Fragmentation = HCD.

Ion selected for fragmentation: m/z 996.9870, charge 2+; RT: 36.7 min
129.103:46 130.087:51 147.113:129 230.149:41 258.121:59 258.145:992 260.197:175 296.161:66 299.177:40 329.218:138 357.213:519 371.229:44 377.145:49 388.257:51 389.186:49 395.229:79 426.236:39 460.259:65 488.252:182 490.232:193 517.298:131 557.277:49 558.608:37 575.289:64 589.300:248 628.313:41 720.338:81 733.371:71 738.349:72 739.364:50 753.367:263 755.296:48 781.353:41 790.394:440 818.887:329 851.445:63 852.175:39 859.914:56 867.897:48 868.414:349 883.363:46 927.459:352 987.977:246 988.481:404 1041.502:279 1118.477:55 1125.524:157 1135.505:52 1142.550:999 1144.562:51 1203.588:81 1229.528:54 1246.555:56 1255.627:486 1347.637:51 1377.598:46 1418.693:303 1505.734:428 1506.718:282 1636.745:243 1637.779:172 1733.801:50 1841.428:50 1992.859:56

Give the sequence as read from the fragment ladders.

The precursor sits at m/z 996.9870 with charge 2+, so the neutral mass is 1991.959 Da.

In the y series, reading runs from the C-terminus and begins at water plus a proton (19.018):
y1 147.113: +128.095 = K
y2 260.197: +113.084 = L/I
y3 388.257: +128.060 = Q
y4 517.298: +129.041 = E
y6 733.371: +216.073 = a gap (could be D + T, or E + S, in either order)
y7 790.394: +57.023 = G
y8 927.459: +137.065 = H
y9 1041.502: +114.043 = N
y10 1142.550: +101.048 = T
y11 1255.627: +113.077 = L/I
y12 1418.693: +163.066 = Y
y13 1505.734: +87.041 = S
Gap from the last y ion to MH+: 487.23 = an unread stretch

b ions, from the N-terminus, starting at a proton (1.007):
b 258.145: +257.138 = a gap (could be E + K, or R + T, in either order)
b 357.213: +99.068 = V
b 488.252: +131.039 = M
b 575.289: +87.037 = S
b 738.349: +163.060 = Y
b 851.445: +113.096 = L/I
b 1203.588: +352.143 = an unread stretch
b 1347.637: +144.049 = a gap (could be G + S, in either order)

Between the cleavages of b 1347.637 and y 733.371, by the precursor mass: 87.03 = S
Between the cleavages of b 1347.637 and y 517.298, by the precursor mass: 129.04 = E

From these steps alone: <257.138>VMSYLTNHGSEEQLK. L is written for L/I.

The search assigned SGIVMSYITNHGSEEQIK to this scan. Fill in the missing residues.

257.138 Da is SGI, whose residues add up to 257.138.
Its calculated mass is 1991.962 Da, and the precursor gives 1991.959.

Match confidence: secure
What each peak is: 1142.550 (y10), 258.145 (b3), 357.213 (b4), 1255.627 (y11), 790.394 (y7), 1505.734 (y13), 988.481 (p-17^2+), 927.459 (y8), 868.414 (y15^2+), 818.887 (y14^2+), 1418.693 (y12), 1041.502 (y9), 753.367 (y13^2+), 987.977 (p-18^2+), 1636.745 (y14), 488.252 (b5), 260.197 (y2), 1125.524 (y10-17), 329.218 (a4), 517.298 (y4), 147.113 (y1), 720.338 (b7-18), 1203.588 (b11), 738.349 (b7), 733.371 (y6), 460.259 (a5), 575.289 (b6), 851.445 (b8), 859.914 (y15-17^2+), 1347.637 (b13), 388.257 (y3), 130.087 (y1-17), 1733.801 (b16), 557.277 (b6-18), 129.103 (y1-18), 371.229 (y3-17), 230.149 (a3), 628.313 (y11^2+)